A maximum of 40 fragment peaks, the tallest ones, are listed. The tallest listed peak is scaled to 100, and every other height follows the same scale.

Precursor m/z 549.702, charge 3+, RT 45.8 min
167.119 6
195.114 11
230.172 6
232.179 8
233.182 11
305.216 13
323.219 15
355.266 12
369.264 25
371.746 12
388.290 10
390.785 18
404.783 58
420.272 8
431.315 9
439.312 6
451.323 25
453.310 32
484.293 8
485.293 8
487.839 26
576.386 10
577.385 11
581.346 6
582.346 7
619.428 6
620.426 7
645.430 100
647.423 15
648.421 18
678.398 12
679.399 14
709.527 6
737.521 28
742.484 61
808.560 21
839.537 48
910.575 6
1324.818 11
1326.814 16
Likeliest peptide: [+304.2071]-K[+304.2071]APPPPK[+304.2071]
Confidence: 98%
Molecular formula: C59[13C]21H134N12[15N]6O17 | Matched intensity: 65% | Cleavages seen: 5 of 6 | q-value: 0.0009 | Order taken from the database: none
Interpreted peaks: 167.119 internal-PP-CO; 195.114 internal-PP; 305.216 whole tag; 323.219 y3++; 369.264 b1++; 371.746 y4++; 404.783 b2++; 420.272 y5++; 451.323 y1+; 453.310 b3++; 645.430 y3+; 709.527 a1+; 737.521 b1+; 742.484 y4+; 808.560 b2+; 839.537 y5+; 910.575 y6+

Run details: The sample derives from Mus musculus. Experimental condition: run type: fraction series; material: hippocampus; fraction: 14. The proteins were cleaved with trypsin. Peptides were fragmented with HCD and the spectra were recorded on Orbitrap Exploris 480.